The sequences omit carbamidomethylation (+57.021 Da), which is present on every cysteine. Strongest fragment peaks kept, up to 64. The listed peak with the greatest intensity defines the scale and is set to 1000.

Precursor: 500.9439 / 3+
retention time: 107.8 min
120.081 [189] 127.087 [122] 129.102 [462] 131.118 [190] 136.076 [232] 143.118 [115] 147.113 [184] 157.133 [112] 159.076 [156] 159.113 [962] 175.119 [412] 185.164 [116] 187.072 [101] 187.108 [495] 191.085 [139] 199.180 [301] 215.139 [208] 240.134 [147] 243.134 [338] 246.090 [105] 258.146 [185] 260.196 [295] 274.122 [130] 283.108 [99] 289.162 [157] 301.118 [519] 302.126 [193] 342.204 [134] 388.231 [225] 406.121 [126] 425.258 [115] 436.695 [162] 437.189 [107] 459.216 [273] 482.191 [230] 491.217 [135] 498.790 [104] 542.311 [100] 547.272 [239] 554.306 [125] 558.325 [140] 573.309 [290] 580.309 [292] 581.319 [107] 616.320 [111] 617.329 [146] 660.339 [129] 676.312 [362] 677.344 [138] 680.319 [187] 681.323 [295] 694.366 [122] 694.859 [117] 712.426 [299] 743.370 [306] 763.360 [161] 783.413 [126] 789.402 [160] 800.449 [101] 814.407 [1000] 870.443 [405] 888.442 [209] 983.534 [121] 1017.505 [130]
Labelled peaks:
m/z 147.11: y1
m/z 260.20: y2
m/z 547.27: y5
m/z 676.31: y6
m/z 789.40: y7
m/z 1017.51: y9
m/z 573.31: y10^2+
m/z 694.37: y12^2+
m/z 712.43: b6
m/z 129.10: y1-18
m/z 870.44: y8-18
m/z 199.18: a2
Rank 1: ILEKEVIEGDDLK (near certain)
Modified residues: none; Calculated monoisotopic mass: 1499.8083 Da; Mass error: +1.1 ppm; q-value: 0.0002; Neutral mass: 1499.810 Da; Order not shown by the fragments: L2-E3, E5-V6, G9-D11

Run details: Sample details: organism: Synechococcus; treatment: uninfected. Enzyme used for proteolysis: trypsin. Spectra were acquired by HCD fragmentation; the instrument was Q Exactive.